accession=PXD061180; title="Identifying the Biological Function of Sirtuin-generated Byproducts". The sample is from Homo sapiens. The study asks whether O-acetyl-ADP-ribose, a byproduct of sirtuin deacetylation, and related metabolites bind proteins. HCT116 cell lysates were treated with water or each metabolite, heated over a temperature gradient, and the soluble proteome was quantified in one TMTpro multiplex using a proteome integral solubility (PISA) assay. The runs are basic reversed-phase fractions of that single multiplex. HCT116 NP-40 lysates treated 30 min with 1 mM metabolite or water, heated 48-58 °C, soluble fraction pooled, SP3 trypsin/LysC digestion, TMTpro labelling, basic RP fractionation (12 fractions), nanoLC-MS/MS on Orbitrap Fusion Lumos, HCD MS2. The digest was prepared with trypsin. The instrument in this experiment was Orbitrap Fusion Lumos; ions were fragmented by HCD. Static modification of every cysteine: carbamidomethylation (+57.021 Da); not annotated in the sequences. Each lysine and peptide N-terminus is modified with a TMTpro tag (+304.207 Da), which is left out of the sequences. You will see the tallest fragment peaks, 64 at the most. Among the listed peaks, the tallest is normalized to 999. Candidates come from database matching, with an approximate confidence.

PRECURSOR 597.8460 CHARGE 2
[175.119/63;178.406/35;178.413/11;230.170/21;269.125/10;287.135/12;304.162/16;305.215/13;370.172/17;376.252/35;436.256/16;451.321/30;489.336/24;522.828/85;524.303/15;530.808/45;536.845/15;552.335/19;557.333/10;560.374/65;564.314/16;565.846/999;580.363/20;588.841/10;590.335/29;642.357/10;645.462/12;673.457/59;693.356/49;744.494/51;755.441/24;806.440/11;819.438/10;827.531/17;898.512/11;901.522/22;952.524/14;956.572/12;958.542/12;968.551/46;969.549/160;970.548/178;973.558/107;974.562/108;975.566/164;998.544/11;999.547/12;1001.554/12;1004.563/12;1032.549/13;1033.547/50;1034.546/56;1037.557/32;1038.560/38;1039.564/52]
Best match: ALALAM[+15.9949]ER
Confidence: 90%
Mods: oxidation on M6; Elemental formula: C45[13C]7H92N12[15N]2O15S; Theoretical neutral mass: 1193.6763 Da; Bond coverage: 7 of 7; Order not shown by the fragments: none
Peaks accounted for:
175.119,y1
304.162,y2
819.438,y7
376.252,b1
489.336,b2
560.374,b3
673.457,b4
744.494,b5
287.135,y2-NH3
642.357,y6-CH4SO
755.441,y7-CH4SO
827.531,b6-CH4SO
956.572,b7-CH4SO
645.462,a4
565.846,prec-CH4SO++
588.841,prec-H2O++
305.215,whole tag